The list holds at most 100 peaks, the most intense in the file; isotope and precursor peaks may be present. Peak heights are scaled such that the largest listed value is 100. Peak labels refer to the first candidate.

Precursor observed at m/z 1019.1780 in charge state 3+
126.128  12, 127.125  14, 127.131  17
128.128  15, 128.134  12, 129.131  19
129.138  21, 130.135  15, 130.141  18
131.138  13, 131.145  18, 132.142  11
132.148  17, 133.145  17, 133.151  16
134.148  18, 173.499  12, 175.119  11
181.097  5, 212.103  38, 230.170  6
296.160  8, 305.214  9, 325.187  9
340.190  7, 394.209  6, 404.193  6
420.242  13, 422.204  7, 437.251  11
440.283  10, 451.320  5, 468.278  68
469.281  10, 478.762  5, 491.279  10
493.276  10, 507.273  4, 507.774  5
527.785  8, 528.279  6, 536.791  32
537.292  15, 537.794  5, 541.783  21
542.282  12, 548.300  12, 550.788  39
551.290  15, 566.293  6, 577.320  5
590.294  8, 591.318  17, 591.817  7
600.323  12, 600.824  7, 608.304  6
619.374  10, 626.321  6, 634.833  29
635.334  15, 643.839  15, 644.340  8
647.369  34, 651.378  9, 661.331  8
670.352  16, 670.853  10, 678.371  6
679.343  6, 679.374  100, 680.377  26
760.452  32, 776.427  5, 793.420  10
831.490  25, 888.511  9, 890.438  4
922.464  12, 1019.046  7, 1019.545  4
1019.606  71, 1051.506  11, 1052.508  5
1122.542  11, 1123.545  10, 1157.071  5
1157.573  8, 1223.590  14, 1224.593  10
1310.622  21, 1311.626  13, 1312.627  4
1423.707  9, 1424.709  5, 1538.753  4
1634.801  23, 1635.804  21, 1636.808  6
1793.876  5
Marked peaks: 679.374 b3+, 468.278 b1+, 680.377 b3+ 13C, 1634.801 y14+, 1310.622 y11+, 1635.804 y14+ 13C, 129.138 tag reporter, 129.131 tag reporter, 130.141 tag reporter, 134.148 tag reporter, 131.145 tag reporter, 127.131 tag reporter, 132.148 tag reporter, 133.145 tag reporter, 133.151 tag reporter, 128.128 tag reporter, 130.135 tag reporter, 127.125 tag reporter, 1223.590 y10+, 1311.626 y11+ 13C, 131.138 tag reporter, 128.134 tag reporter, 126.128 tag reporter, 922.464 y7+, 1122.542 y9+, 175.119 y1+, 132.142 tag reporter, 1051.506 y8+, 437.251 y3+, 440.283 a1+, 1224.593 y10+ 13C, 469.281 b1+ 13C, 1123.545 y9+ 13C, 793.420 y6+, 305.214 cleaved tag, 325.187 int(PNL), 651.378 a3+, 1423.707 y12+, 340.190 y5++, 1636.808 y14+ 13C2, 566.293 y4+, 1052.508 y8+ 13C, 776.427 b4+, 1424.709 y12+ 13C, 1312.627 y11+ 13C2
Ranked matches: {"(+304.21)-YPNPPM(+15.99)GSVSAPNLSTAEENLEYVR": 0.90}
Modified residues: a TMTpro tag on the N-terminus and oxidation on M6 | Theoretical neutral mass: 3054.4929 Da | Error: +6.3 ppm | Cleavages seen: 15 of 24 | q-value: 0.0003 | Protein's organism: Rattus norvegicus | Order not shown by the fragments: P2-N3, P5-A11, P12-N13, Y23-V24

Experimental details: The sample was obtained from Rattus norvegicus. The proteins were cleaved with trypsin. Fragmentation was carried out by HCD, with Orbitrap Fusion as the instrument.